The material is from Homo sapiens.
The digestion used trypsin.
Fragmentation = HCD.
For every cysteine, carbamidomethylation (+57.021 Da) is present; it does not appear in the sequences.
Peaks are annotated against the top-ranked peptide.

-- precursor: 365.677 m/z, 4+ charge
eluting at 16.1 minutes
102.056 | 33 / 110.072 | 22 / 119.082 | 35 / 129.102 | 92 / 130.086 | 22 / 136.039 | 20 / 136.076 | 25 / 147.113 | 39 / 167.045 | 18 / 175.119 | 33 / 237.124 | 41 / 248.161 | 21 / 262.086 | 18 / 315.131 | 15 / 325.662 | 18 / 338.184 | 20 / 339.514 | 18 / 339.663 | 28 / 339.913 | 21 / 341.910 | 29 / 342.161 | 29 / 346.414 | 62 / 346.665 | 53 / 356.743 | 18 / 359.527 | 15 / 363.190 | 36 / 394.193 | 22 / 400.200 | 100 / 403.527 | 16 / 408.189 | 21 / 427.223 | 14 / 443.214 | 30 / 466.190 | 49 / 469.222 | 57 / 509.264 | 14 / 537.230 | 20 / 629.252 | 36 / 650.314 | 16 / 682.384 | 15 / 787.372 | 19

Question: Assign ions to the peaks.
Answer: 147.113 (y1) | 248.161 (y2) | 408.189 (y3) | 537.230 (y4) | 650.314 (y5) | 325.662 (y5++) | 787.372 (y6) | 394.193 (y6++) | 339.514 (y8+++) | 363.190 (y9+++) | 129.102 (y1-H2O) | 130.086 (y1-NH3) | 102.056 (imm(E)) | 110.072 (imm(H))

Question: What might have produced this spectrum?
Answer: NEEATKHLECTK
Estimated confidence: near certain, 99%
Next best: none

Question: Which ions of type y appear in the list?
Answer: y1, y2, y3, y4, y5, y6, y8 and y9.

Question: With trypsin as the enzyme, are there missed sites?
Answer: 1 altogether: after K6.

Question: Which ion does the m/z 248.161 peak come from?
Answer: The ion at m/z 248.161 is y2, corresponding to the last 2 residues (TK), charge 1+.

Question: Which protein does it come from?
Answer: RNA-binding protein FXR1 (FXR1, P51114), residues 202 to 213.